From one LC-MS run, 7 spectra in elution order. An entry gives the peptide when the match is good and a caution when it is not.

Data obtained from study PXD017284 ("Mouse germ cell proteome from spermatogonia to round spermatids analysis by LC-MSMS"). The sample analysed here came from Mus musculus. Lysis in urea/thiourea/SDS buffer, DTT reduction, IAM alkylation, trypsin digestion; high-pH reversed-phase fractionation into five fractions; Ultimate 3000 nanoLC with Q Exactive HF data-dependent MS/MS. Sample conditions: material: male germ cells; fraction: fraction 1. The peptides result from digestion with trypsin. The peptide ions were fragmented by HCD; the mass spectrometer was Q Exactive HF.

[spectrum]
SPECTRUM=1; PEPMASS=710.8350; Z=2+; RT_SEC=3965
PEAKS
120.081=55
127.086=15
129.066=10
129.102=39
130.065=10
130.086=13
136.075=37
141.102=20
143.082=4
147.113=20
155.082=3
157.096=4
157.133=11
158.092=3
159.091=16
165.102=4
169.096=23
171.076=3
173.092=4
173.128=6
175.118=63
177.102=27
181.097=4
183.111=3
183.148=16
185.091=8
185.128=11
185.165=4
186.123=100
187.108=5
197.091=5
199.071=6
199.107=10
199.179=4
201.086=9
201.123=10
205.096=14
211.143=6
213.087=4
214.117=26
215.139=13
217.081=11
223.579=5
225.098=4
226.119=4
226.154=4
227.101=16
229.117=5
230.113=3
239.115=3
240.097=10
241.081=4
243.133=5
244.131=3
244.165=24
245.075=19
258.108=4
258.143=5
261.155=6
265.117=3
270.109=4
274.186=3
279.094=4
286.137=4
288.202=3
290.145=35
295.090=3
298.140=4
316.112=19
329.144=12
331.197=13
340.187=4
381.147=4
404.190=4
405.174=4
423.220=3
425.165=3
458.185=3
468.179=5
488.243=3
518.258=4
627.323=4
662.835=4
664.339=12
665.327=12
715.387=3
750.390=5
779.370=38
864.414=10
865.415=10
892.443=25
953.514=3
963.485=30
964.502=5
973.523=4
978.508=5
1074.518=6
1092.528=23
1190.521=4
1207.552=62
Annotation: 175.118: y1 +R | 290.145: y2 +D | 405.174: y3 +N(deam) | 518.258: y4 +I | 665.327: y5 +F | 779.370: y6 +N | 892.443: y7 +I | 963.485: y8 +A | 1092.528: y9 +E | 1207.552: y10 +D | 214.117: b2 +NV | 329.144: b3 +D | 458.185: b4 +E | 158.092: y1-NH3 | 1074.518: y9-H2O | 1190.521: y10-NH3 | 197.091: b2-NH3 | 186.123: a2 | 157.133: internal AI-CO | 173.092: internal EA-CO | 185.128: internal AI | 201.086: internal EA | 201.123: internal IN(deam)-CO | 217.081: internal DE-CO | 229.117: internal IN(deam) | 245.075: internal DE | 316.112: internal DEA | 120.081: immonium F
Possible identities:
1. NVDEAINFIN(deam)DR 0.70
2. NVDEAIN(deam)FINDR 0.25
The site of the modification is ambiguous.
Measured neutral mass: 1419.655 Da

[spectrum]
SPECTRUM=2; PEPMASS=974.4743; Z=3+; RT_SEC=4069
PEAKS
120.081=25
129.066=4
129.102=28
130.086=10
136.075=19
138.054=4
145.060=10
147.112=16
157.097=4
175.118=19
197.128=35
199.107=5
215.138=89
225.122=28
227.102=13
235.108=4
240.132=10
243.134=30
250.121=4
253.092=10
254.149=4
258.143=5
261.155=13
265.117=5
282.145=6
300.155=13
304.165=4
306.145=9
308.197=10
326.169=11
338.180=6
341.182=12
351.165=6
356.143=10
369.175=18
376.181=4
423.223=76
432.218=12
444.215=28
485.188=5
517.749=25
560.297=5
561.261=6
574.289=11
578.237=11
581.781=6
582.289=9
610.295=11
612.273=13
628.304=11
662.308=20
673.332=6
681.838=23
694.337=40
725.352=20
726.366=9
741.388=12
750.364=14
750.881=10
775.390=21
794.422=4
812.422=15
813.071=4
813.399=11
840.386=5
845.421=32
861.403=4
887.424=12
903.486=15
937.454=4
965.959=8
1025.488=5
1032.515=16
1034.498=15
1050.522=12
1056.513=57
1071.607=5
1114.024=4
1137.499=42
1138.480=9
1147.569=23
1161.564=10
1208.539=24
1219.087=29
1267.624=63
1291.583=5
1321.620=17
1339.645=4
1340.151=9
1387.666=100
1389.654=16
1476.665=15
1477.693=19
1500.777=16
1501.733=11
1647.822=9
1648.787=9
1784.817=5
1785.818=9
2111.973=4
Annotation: 175.118: y1 +R | 304.165: y2 +E | 432.218: y3 +Q | 561.261: y4 +E | 662.308: y5 +T | 775.390: y6 +L | 903.486: y7 +K | 1032.515: y8 +E | 1161.564: y9 +E | 1387.666: y11 +PE | 694.337: y11++ | 750.881: y12++ +L | 1647.822: y13 +F | 1056.513: y17++ | 1114.024: y18++ +D | 1219.087: y20++ +PL | 1267.624: y21++ +P | 1339.645: y23++ +GS | 243.134: b2 +EI | 300.155: b3 +G | 225.122: b2-H2O | 282.145: b3-H2O | 369.175: b4-H2O | 628.304: b12-H2O++ | 215.138: a2 | 145.060: internal GS | 199.107: internal PT | 227.102: internal PE | 240.132: internal EK-H2O | 258.143: internal EK | 308.197: internal PPL | 326.169: internal PLD | 356.143: internal PEE | 423.223: internal PPLD | 485.188: internal PEEE | 612.273: internal PTEHF | 726.366: internal PEEEKL | 120.081: immonium F | 1340.151: y23++ isotope
Possible identities:
1. EIGSPPLDPTEHFLPEEEKLTEQER picked at isotope +1 0.99
Mods: none
Measured neutral mass: 2920.401 Da (M+1 peak)

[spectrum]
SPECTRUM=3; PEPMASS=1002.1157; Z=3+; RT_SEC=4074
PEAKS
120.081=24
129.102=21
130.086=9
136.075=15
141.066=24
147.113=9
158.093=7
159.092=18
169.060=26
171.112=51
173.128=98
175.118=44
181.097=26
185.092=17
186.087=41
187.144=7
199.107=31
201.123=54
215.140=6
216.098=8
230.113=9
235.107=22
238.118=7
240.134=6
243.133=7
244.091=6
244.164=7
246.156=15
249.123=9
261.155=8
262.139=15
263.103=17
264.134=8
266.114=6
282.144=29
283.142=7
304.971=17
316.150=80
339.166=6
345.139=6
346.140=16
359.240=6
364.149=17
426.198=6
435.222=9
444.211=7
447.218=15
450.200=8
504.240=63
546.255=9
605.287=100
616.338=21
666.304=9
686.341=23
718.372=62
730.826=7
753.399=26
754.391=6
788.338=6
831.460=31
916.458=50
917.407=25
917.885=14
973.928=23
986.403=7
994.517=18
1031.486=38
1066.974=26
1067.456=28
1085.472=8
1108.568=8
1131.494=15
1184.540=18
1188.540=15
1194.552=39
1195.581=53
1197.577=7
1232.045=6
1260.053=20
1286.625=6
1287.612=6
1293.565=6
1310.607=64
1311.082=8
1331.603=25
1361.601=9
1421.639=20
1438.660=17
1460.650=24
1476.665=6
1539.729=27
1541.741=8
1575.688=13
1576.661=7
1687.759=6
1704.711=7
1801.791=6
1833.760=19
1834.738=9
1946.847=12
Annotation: 175.118: y1 +R | 246.156: y2 +A | 359.240: y3 +I | 616.338: y5 +QE | 753.399: y6 +H | 916.458: y7 +Y | 1031.486: y8 +D | 1194.552: y9 +Y | 1331.603: y10 +H | 666.304: y10++ | 1460.650: y11 +E | 730.826: y11++ | 1575.688: y12 +D | 788.338: y12++ | 1704.711: y13 +E | 1833.760: y14 +E | 1946.847: y15 +L | 973.928: y15++ | 1066.974: y16++ +W | 1131.494: y17++ +E | 1260.053: y20++ +GSL | 186.087: b2 +AN | 283.142: b3 +P | 169.060: b2-NH3 | 266.114: b3-NH3 | 158.093: a2 | 444.211: internal PTTGS | 136.075: immonium Y | 159.092: immonium W
Possible identities:
1. ANPTTGSLEWLEEDEHYDYHQEIAR picked at isotope +1 0.99
Mods: none
Measured neutral mass: 3003.325 Da (M+1 peak)

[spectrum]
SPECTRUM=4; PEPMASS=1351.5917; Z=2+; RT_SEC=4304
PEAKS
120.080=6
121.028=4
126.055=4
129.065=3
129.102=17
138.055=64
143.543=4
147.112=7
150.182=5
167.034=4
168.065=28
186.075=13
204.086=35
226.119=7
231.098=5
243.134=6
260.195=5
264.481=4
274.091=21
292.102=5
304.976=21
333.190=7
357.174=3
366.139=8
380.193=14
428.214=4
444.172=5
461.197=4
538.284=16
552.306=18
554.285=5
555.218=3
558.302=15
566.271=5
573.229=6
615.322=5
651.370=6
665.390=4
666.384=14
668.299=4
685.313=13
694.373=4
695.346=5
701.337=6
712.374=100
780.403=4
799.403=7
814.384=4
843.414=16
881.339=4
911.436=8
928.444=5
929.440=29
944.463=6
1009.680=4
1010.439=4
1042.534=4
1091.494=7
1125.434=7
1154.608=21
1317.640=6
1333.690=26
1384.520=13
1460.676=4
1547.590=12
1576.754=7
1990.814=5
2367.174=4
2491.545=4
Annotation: 147.112: y1 +K | 333.190: y2 +W | 558.302: y4 +PQ | 615.322: y5 +G | 712.374: y6 +P | 843.414: y7 +M | 944.463: y8 +T | 1154.608: y10 +PL | 1576.754: y14 | 1125.434: b9 | 1384.520: b12 +SGD | 1547.590: b13 +Y | 129.102: y1-H2O | 695.346: y6-NH3 | 380.193: internal PGPQ | 566.271: internal PGPQW | 120.080: immonium F
Possible identities:
1. KMTEEFDEDSGDYPLTMPGPQWK picked at isotope +1 0.90
Mods: none
Measured neutral mass: 2701.169 Da (M+1 peak)

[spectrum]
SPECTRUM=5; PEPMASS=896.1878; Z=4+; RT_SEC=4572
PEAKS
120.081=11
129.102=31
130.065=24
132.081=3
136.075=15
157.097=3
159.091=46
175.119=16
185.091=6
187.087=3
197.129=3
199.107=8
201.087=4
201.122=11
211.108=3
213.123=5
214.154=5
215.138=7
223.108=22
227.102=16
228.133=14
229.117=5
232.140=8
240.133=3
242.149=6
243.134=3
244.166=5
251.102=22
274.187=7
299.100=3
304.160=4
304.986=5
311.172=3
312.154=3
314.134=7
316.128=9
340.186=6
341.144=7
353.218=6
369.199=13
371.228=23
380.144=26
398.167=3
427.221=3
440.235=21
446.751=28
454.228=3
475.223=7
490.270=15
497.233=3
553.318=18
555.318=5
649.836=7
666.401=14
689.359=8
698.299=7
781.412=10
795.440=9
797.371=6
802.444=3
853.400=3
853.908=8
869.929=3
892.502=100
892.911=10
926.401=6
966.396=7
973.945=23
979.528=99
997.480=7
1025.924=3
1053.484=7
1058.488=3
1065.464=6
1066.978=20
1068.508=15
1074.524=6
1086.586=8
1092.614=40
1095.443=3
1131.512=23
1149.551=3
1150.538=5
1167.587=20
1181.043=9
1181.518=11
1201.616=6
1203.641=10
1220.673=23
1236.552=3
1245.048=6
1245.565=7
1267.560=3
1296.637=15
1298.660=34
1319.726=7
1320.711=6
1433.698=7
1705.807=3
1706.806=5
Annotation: 175.119: y1 +R | 232.140: y2 +G | 369.199: y3 +H | 440.235: y4 +A | 553.318: y5 +L | 666.401: y6 +L | 795.440: y7 +E | 892.502: y8 +P | 446.751: y8++ | 979.528: y9 +S | 490.270: y9++ | 1092.614: y10 +I | 1220.673: y11 +Q | 1319.726: y12 +V | 371.228: b3 +KLE | 555.318: b5 +PS | 781.412: b7 +PE | 997.480: b9 +SE | 1068.508: b10 +A | 1167.587: b11 +V | 1296.637: b12 +E | 973.945: b17++ | 1066.978: b18++ +W | 1131.512: b19++ +E | 1181.043: b20++ +V | 1245.048: b21++ +Q | 1203.641: y11-NH3 | 353.218: b3-H2O | 1058.488: b18-NH3++ | 1236.552: b21-NH3++ | 157.097: internal PS-CO | 185.091: internal PS | 199.107: internal EP-CO | 201.087: internal EA | 201.122: internal IS | 211.108: internal VE-H2O | 214.154: internal QI-CO | 215.138: internal LE-CO | 227.102: internal EP | 228.133: internal VQ | 229.117: internal VE | 242.149: internal QI | 243.134: internal LE | 314.134: internal EPS | 316.128: internal WE | 340.186: internal LEP | 427.221: internal LEPS | 136.075: immonium Y | 159.091: immonium W
Possible identities:
1. KLEPSPESEAVEKDEDYWEVQISPELLAHGR picked at isotope +1 0.99
Mods: none
Measured neutral mass: 3580.722 Da (M+1 peak)

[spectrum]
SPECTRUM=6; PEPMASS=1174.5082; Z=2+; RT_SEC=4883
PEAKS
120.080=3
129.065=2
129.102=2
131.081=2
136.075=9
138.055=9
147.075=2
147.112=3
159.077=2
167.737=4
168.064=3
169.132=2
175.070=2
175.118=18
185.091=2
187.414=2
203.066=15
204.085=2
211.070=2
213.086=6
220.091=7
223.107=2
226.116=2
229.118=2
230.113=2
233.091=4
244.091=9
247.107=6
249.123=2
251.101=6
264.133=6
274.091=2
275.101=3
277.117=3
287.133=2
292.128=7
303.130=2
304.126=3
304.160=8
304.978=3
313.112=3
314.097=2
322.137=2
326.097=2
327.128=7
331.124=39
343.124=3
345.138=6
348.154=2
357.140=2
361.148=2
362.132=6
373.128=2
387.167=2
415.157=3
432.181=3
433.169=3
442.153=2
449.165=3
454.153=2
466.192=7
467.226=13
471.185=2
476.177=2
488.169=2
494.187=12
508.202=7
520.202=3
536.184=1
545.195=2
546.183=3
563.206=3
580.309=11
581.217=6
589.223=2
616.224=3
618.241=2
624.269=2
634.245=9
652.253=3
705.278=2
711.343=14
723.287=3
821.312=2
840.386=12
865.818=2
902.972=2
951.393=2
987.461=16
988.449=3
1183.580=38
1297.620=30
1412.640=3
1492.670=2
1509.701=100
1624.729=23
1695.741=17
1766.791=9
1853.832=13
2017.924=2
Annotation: 175.118: y1 +R | 304.160: y2 +E | 467.226: y3 +Y | 580.309: y4 +L | 711.343: y5 +M | 840.386: y6 +E | 987.461: y7 +F | 1183.580: y9 +PV | 1297.620: y10 +N | 1412.640: y11 +D | 1509.701: y12 +P | 1624.729: y13 +D | 1695.741: y14 +A | 1766.791: y15 +A | 1853.832: y16 +S | 203.066: b2 +SD | 331.124: b3 +Q | 494.187: b4 +Y | 581.217: b5 +S | 652.253: b6 +A | 723.287: b7 +A | 287.133: y2-NH3 | 1492.670: y12-NH3 | 313.112: b3-H2O | 314.097: b3-NH3 | 476.177: b4-H2O | 563.206: b5-H2O | 634.245: b6-H2O | 705.278: b7-H2O | 175.070: a2 | 303.130: a3 | 466.192: a4 | 131.081: internal SA-CO | 159.077: internal SA | 185.091: internal DP-CO | 213.086: internal DP | 223.107: internal YS-CO | 230.113: internal SAA | 233.091: internal YS-H2O | 244.091: internal DQ | 249.123: internal FE-CO | 251.101: internal YS | 264.133: internal QY-CO | 277.117: internal FE | 292.128: internal QY | 304.126: internal YSA-H2O | 322.137: internal YSA | 327.128: internal PDN | 345.138: internal SAAD | 442.153: internal DPDN | 120.080: immonium F | 136.075: immonium Y
Possible identities:
1. SDQYSAADPDNPVFEMLYER picked at isotope +1 0.99
Mods: none
Measured neutral mass: 2347.002 Da (M+1 peak)

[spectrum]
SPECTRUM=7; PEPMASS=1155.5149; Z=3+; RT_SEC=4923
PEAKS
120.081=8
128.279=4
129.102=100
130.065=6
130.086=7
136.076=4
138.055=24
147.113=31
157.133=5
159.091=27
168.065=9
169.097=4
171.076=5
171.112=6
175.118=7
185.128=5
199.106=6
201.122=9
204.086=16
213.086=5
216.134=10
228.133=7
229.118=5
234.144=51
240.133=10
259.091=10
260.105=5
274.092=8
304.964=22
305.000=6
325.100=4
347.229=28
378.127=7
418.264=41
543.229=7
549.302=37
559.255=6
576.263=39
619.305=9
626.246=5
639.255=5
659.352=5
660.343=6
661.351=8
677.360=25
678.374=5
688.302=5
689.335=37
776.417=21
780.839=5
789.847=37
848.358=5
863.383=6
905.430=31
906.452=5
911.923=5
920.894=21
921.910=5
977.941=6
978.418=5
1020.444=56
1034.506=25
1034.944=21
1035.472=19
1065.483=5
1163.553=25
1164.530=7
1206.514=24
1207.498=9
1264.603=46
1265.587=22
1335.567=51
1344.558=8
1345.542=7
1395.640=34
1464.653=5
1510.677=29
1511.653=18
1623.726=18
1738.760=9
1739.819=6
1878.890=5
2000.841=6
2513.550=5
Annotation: 147.113: y1 +K | 234.144: y2 +S | 347.229: y3 +L | 418.264: y4 +A | 549.302: y5 +M | 677.360: y6 +Q | 1034.506: y9 +EEV | 1163.553: y10 +E | 1264.603: y11 +T | 1395.640: y12 +M | 1510.677: y13 +D | 1738.760: y15 +DL | 576.263: b6 | 689.335: b7 +I | 905.430: b9 +SE | 1020.444: b10 +D | 1206.514: b11 +W | 1335.567: b12 +E | 789.847: b14++ +KD | 863.383: b15++ +F | 920.894: b16++ +D | 1034.944: b18++ +LD | 1344.558: b23++ | 129.102: y1-H2O | 130.086: y1-NH3 | 216.134: y2-H2O | 201.122: y4-NH3++ | 659.352: y6-H2O | 660.343: y6-NH3 | 169.097: b2-NH3 | 780.839: b14-H2O++ | 661.351: a7 | 157.133: internal AL-CO | 185.128: internal AL | 228.133: internal VQ | 229.118: internal DI | 259.091: internal EE | 260.105: internal QM | 378.127: internal DFD | 120.081: immonium F | 159.091: immonium W
Possible identities:
1. KGSSTDISEDWEKDFDLDMTEEEVQMALSK picked at isotope +1 0.99
Mods: none
Measured neutral mass: 3463.523 Da (M+1 peak)